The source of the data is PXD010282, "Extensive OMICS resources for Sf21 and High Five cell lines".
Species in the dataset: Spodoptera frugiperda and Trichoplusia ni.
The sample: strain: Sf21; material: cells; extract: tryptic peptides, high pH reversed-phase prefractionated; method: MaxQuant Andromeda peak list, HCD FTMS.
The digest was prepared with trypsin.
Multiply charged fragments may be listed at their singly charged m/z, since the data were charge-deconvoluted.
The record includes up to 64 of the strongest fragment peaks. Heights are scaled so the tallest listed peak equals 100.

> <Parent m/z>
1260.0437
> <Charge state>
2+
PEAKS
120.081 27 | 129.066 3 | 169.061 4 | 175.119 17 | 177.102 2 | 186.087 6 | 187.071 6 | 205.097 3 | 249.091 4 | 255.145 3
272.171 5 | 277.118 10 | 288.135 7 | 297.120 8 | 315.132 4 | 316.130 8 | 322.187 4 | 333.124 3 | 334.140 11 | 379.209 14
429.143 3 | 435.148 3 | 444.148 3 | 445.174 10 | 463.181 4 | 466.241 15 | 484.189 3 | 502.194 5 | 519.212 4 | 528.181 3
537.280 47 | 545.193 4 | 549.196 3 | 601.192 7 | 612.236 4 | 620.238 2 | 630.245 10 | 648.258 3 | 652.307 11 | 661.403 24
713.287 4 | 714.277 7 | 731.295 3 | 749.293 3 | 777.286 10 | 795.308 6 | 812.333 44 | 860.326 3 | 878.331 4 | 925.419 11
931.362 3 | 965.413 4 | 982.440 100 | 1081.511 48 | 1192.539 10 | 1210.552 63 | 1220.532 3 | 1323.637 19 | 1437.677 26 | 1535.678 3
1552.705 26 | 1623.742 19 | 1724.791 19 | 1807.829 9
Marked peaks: 175.12 is y1 | 322.19 is y2 | 379.21 is y3 | 466.24 is y4 | 537.28 is y5 | 652.31 is y6 | 812.33 is y7 | 925.42 is y8 | 982.44 is y9 | 1081.51 is y10 | 1210.55 is y11 | 1323.64 is y12 | 1437.68 is y13 | 1552.71 is y14 | 1623.74 is y15 | 1724.79 is y16 | 187.07 is b2 | 334.14 is b3 | 463.18 is b4 | 648.26 is b6 | 965.41 is y9-NH3 | 1192.54 is y11-H2O | 1535.68 is y14-NH3 | 1807.83 is y17-CH4SO | 169.06 is b2-H2O | 316.13 is b3-H2O | 445.17 is b4-H2O | 502.19 is b5-H2O | 630.25 is b6-H2O | 731.30 is b7-CH4SO | 777.29 is b7-H2O | 878.33 is b8-H2O | 177.10 is int(GF-CO) | 186.09 is int(GQ) | 205.10 is int(GF) | 249.09 is int(M[Oxidation]T) | 277.12 is int(FE) | 297.12 is int(EGQ-H2O) | 315.13 is int(EGQ) | 333.12 is int(GQM[Oxidation]) | 120.08 is immonium F
Assignment: EGFEGQM[Oxidation]TADNIEVGIC[Carbamidomethyl]DASGFR (99%)
Mods: oxidation on M7 and carbamidomethylation on C17 | Molecular formula: C104H159N29O40S2 | Calculated mass: 2518.0741 Da | Intensity explained: 86% | Observed mass: 2518.073 Da | Residues whose order the peaks leave open: E1-G2, G5-Q6